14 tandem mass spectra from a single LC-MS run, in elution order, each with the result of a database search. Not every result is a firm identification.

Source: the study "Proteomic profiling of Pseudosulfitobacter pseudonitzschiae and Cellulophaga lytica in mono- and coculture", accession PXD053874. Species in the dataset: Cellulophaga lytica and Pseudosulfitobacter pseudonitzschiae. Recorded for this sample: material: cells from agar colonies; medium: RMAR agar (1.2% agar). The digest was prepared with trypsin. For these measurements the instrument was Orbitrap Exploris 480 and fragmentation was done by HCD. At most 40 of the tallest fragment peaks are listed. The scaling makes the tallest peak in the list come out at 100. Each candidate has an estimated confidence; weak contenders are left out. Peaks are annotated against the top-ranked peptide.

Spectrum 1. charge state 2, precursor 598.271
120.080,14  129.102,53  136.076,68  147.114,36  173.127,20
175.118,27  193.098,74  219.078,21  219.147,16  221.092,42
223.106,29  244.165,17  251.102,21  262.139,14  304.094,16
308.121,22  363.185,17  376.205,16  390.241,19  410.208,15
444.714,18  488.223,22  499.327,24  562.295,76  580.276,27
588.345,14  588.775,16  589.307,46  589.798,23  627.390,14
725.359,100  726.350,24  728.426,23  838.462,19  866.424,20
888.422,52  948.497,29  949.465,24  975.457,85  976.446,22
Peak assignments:
725.359  y6
975.457  y8
562.295  y5
193.098  a2
136.076  immonium Y
888.422  y7
221.092  b2
223.106  internal YS-CO
175.118  y1
308.121  b3
488.223  y8++
251.102  internal YS
390.241  y3
444.714  y7++
363.185  y6++
Likeliest peptide: GYSYYGDSKR, probability 0.99
PTMs: none
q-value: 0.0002
Organism: Cellulophaga lytica
Measured neutral mass: 1194.527 Da

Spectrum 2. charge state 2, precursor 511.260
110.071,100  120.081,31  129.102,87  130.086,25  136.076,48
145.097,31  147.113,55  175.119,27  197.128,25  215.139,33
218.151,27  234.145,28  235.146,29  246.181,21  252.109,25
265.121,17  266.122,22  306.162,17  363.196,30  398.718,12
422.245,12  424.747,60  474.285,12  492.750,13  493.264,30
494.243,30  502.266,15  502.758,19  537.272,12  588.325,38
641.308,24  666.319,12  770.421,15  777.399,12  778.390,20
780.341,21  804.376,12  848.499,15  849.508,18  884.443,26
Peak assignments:
110.071  immonium H
129.102  y1-H2O
147.113  y1
136.076  immonium Y
120.081  immonium F
494.243  b4
218.151  y2
884.443  y7
252.109  b2
130.086  y1-NH3
641.308  b5
502.758  precursor-NH3++
502.266  precursor-H2O++
770.421  y6
804.376  b6
Likeliest peptide: HNLEFYAK, probability 0.99
PTMs: none
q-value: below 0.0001
Organism: Cellulophaga lytica
Measured neutral mass: 1020.505 Da

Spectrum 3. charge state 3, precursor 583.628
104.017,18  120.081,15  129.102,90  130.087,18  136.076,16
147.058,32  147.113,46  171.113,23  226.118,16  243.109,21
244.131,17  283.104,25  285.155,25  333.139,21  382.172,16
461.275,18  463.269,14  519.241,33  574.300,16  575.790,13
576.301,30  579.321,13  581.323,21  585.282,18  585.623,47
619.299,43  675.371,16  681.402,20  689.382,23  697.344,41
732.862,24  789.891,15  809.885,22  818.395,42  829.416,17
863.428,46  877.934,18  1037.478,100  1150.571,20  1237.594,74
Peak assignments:
1037.478  y8
129.102  y1-H2O
1237.594  y10
147.113  y1
863.428  y7
619.299  y10++
818.395  y15++
697.344  y12++
519.241  y8++
576.301  y5
285.155  b3
732.862  y13++
689.382  y6
171.113  b2
809.885  y15-NH3++
243.109  internal GNA
461.275  y4
130.087  y1-NH3
244.131  internal GVS
226.118  internal GVS-H2O
789.891  y14++
575.790  y9++
Likeliest peptide: IGNAGVSIC[+71.0371]C[+71.0371]LDDAKK, probability 0.90
Organism: Cellulophaga lytica
Measured neutral mass: 1747.862 Da

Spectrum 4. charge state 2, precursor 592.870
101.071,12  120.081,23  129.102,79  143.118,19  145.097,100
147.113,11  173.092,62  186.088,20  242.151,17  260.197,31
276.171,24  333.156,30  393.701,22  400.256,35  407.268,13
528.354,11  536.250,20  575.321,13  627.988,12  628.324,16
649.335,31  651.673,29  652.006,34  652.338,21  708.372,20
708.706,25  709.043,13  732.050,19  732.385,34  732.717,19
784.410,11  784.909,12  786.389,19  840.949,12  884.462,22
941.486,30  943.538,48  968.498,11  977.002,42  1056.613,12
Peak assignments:
129.102  y1-H2O
943.538  y9
400.256  y4
1056.613  y10
147.113  y1
Likeliest peptide: KITEVTIPGVK, probability 0.90
PTMs: none
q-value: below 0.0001
Organism: Cellulophaga lytica
Measured neutral mass: 1183.725 Da

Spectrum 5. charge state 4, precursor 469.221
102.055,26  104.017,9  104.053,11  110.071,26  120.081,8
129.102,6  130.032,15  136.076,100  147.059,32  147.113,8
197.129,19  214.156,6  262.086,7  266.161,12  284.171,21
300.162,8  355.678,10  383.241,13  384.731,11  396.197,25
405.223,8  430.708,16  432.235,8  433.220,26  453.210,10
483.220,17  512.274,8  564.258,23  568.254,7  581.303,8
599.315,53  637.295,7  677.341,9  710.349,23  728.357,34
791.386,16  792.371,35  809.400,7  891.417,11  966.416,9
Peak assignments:
136.076  immonium Y
599.315  y5
792.371  b7-NH3
728.357  y6
102.055  immonium E
433.220  b4-NH3
110.071  immonium H
396.197  b7-H2O++
564.258  b5-NH3
710.349  y6-H2O
284.171  y2
483.220  b8-H2O++
791.386  b7-H2O
383.241  y3
266.161  y2-H2O
104.053  immonium M
891.417  y7
355.678  y6-H2O++
453.210  internal SEVH
677.341  b6-NH3
966.416  b8-NH3
147.113  y1
581.303  y5-H2O
300.162  y5++
432.235  b4-H2O
809.400  b7
129.102  y1-H2O
214.156  a2
Likeliest peptide: QIAHMLDC[+71.0371]YESEVHK, probability 0.90
Organism: Cellulophaga lytica
Measured neutral mass: 1872.855 Da

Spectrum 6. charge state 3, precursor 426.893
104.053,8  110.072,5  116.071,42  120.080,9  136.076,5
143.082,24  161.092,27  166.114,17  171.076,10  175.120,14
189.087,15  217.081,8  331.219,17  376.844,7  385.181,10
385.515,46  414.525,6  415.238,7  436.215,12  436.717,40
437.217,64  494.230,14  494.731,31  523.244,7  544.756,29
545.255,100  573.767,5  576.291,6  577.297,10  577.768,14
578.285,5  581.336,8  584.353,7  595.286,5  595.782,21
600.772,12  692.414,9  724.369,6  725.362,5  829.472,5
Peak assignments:
175.120  y1
692.414  y5
415.238  y6++
110.072  immonium H
136.076  immonium Y
829.472  y6
Likeliest peptide: ANYTHYLQLR, probability 0.90
PTMs: none
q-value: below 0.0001
Organism: Cellulophaga lytica
Measured neutral mass: 1277.657 Da

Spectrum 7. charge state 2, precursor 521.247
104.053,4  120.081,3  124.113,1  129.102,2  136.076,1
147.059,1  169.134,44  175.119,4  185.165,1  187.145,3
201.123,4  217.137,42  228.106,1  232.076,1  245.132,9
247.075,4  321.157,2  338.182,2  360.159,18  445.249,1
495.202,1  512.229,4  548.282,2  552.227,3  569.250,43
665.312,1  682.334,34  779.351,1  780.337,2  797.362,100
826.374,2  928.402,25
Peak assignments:
797.362  y6
569.250  y4
217.137  a2
682.334  y5
928.402  y7
360.159  b3
245.132  b2
247.075  internal MD
512.229  y3
175.119  y1
104.053  immonium M
552.227  y4-NH3
321.157  y2-NH3
780.337  y6-NH3
338.182  y2
136.076  immonium Y
495.202  y3-NH3
779.351  y6-H2O
665.312  y5-NH3
232.076  internal GC[+71.0371]
Likeliest peptide: LMDIGC[+71.0371]YR, probability 0.85; else something else, probability 0.15
Measured neutral mass: 1040.479 Da

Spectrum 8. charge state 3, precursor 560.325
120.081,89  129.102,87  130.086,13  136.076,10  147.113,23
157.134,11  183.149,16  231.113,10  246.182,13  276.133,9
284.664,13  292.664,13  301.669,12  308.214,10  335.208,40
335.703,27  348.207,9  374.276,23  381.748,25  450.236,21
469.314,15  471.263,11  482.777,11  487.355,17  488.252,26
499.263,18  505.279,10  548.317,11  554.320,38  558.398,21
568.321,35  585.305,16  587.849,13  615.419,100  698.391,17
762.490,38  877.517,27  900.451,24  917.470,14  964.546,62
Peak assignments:
615.419  y6
120.081  immonium F
129.102  y1-H2O
964.546  y9
554.320  precursor-H2O+++
762.490  y7
877.517  y8
488.252  b4-NH3
381.748  y7++
900.451  b8-NH3
374.276  y3
147.113  y1
450.236  b8-H2O++
558.398  y5
487.355  y4
698.391  b6-NH3
585.305  b5-NH3
917.470  b8
246.182  y2
292.664  b5-H2O++
587.849  y11++
130.086  y1-NH3
301.669  b5++
482.777  y9++
308.214  y6++
505.279  b4
276.133  b2
Likeliest peptide: QFKTPISDFGAIKVK, probability 0.99
PTMs: none
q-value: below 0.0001
Organism: Cellulophaga lytica
Measured neutral mass: 1677.953 Da

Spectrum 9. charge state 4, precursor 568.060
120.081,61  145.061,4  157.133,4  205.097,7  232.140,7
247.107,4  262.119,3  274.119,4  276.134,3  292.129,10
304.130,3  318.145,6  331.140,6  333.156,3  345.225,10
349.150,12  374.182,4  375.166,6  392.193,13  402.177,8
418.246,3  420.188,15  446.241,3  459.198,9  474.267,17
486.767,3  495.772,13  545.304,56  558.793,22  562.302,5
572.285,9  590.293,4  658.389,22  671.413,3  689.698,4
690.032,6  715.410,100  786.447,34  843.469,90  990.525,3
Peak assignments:
157.133  a2
671.413  y6
Likeliest peptide: LAQELEELGKVEQMPKLEGK, probability 0.60; else something else, probability 0.40
Measured neutral mass: 2268.211 Da
Likely interfering peptide: SGFGAGLAELGR [z=2] - b2 145.061, y2 232.140, b3 292.129, y3 345.225, b4 349.150, b5 420.188, y4 474.267, y5 545.304, b7 590.293, y6 658.389, y7 715.410, y8 786.447, y9 843.469

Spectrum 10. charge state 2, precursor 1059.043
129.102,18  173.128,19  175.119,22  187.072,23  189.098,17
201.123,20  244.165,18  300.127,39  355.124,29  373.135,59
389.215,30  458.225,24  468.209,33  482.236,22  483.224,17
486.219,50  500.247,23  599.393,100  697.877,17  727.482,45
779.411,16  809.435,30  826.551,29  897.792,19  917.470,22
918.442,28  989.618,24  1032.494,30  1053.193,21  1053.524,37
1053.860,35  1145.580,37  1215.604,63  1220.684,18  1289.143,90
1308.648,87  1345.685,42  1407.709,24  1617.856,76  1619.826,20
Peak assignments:
1308.648  y12
1617.856  y15
1145.580  y11
1032.494  y10
809.435  y15++
1407.709  y13
500.247  b5
482.236  b5-H2O
917.470  y9
201.123  b2
173.128  a2
129.102  y1-H2O
244.165  y2
483.224  b5-NH3
Likeliest peptide: TVNGQPLVYLDNAATSQTPK, probability 0.90
PTMs: none
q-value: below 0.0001
Organism: Cellulophaga lytica
Measured neutral mass: 2116.071 Da

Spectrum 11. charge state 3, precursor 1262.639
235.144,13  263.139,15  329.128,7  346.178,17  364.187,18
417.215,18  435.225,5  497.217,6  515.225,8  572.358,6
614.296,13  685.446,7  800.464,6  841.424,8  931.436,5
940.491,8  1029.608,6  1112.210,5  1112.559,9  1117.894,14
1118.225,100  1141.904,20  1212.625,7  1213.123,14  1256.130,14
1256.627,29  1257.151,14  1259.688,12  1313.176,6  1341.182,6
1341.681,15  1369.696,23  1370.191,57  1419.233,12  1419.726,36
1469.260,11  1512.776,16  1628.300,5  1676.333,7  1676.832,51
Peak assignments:
1370.191  y27++ 13C
1419.726  y28++ 13C
1256.627  precursor-H2O+++
1369.696  y27++
417.215  b4-H2O
364.187  b3
346.178  b3-H2O
263.139  b2
1341.681  y26++ 13C
1256.130  y24++
1213.123  y23++ 13C
614.296  internal PGC[+71.0371]SVV
235.144  a2
1419.233  y28++
1259.688  y11
515.225  internal PGC[+71.0371]SV
940.491  y17++
329.128  internal PGC[+71.0371]
685.446  y6
1212.625  y23++
1676.333  y33++
800.464  y7
1029.608  y9
1341.182  y26++
572.358  y5
931.436  b9-H2O
435.225  b4
Likeliest peptide: VYTAPGC[+71.0371]SVVGGISGGSTEISGDFTITETKDIANVLR, probability 0.90
Organism: Cellulophaga lytica
Measured neutral mass: 3784.895 Da

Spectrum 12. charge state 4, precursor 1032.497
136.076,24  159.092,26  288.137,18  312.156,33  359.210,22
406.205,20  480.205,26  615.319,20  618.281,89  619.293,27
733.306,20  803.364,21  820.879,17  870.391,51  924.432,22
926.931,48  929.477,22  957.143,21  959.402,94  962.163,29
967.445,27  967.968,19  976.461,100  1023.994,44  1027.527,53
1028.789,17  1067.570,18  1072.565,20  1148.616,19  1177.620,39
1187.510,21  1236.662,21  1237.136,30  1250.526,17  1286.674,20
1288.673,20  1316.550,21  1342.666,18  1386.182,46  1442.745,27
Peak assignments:
959.402  y9
618.281  y6
312.156  internal DPV
159.092  immonium W
480.205  y9++
136.076  immonium Y
1316.550  y12
1187.510  y11
615.319  b6
733.306  y7
406.205  y4
288.137  b3
Likeliest peptide: VMGVLDPVKVVITNYPEGQEEWLDVENNPEDPDSGSR, probability 0.60; else something else, probability 0.40
Measured neutral mass: 4125.959 Da

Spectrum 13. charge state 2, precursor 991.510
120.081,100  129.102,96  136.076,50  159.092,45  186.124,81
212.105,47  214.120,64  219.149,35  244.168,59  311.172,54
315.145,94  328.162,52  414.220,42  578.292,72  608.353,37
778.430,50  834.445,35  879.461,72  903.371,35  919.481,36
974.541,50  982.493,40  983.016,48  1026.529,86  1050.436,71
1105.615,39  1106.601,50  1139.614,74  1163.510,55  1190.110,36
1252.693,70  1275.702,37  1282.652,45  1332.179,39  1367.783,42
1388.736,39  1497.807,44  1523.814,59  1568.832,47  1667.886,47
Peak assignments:
120.081  immonium F
129.102  y1-H2O
1026.529  y9
186.124  a2
1139.614  y10
578.292  y5
879.461  y8
1252.693  y11
214.120  b2
1523.814  y14
244.168  y2
328.162  b3
136.076  immonium Y
212.105  internal NP
Likeliest peptide: NVNMGDVLLFTSIGYNPK, probability 0.99
PTMs: none
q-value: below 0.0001
Organism: Cellulophaga lytica
Measured neutral mass: 1981.005 Da

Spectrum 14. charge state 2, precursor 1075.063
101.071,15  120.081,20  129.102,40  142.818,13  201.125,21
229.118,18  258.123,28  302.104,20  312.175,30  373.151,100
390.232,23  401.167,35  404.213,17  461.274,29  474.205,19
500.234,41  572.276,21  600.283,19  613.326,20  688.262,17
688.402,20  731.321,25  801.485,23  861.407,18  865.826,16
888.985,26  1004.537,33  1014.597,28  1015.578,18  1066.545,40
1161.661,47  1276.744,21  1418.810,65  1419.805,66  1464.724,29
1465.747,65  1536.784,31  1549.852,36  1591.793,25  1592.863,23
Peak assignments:
373.151  b3
1419.805  y13 13C
1418.810  y13
1161.661  y10
1066.545  precursor-NH3++
129.102  y1-H2O
1549.852  y14
461.274  y4
258.123  b2
1014.597  y9
888.985  y16++
731.321  b6
390.232  y3
801.485  y7
201.125  internal SL
120.081  immonium F
688.402  y6
600.283  b5
474.205  internal DLNM
229.118  internal DL
Likeliest peptide: AWDLNMGSLFNVLNLAKDK, probability 0.99
PTMs: none
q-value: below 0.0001
Organism: Cellulophaga lytica
Measured neutral mass: 2148.111 Da